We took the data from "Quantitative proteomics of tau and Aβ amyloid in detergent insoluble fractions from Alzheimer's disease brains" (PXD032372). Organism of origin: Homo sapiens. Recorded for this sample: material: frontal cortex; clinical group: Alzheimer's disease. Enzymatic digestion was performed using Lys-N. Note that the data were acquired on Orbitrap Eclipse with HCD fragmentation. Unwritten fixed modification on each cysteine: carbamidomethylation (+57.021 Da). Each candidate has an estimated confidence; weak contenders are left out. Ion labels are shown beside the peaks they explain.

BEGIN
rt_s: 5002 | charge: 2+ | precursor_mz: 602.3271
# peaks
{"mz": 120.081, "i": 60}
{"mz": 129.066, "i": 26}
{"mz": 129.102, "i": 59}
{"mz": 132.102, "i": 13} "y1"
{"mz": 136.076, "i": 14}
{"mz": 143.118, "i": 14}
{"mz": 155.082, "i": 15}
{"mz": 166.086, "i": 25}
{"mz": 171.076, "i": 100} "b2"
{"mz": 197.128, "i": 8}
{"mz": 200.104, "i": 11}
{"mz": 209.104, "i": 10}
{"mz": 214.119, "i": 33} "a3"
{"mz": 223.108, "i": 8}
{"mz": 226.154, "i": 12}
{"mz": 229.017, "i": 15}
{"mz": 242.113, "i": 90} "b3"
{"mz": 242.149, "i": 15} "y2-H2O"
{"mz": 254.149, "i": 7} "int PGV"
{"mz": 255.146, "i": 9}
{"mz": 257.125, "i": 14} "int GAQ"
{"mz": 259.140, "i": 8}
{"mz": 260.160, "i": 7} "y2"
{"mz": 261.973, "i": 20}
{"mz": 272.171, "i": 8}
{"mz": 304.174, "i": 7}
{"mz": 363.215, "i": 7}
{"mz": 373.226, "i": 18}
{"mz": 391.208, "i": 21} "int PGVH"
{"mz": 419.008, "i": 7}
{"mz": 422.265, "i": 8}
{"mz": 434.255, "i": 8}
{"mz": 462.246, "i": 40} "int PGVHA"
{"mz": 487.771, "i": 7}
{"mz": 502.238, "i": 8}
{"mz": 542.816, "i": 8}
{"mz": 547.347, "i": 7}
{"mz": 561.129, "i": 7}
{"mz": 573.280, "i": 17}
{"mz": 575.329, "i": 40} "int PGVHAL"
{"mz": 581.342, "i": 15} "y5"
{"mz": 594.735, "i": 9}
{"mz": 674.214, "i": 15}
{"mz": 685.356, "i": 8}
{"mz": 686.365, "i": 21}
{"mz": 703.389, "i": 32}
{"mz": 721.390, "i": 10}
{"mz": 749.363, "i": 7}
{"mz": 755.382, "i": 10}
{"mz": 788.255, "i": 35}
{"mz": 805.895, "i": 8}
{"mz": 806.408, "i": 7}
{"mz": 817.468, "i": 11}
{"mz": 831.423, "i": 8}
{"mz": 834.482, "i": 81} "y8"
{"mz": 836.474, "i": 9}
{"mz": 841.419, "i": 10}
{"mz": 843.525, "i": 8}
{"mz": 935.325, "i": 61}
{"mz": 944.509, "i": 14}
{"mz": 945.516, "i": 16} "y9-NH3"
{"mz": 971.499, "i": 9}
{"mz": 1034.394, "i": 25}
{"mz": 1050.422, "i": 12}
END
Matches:
#1 (+42.01)-AGAQPGVHALQL | 99%
Modifications: acetylation on the N-terminus
Error: -0.9 ppm
Backbone bonds with an ion: 6 of 11
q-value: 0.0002
Neutral mass: 1202.640 Da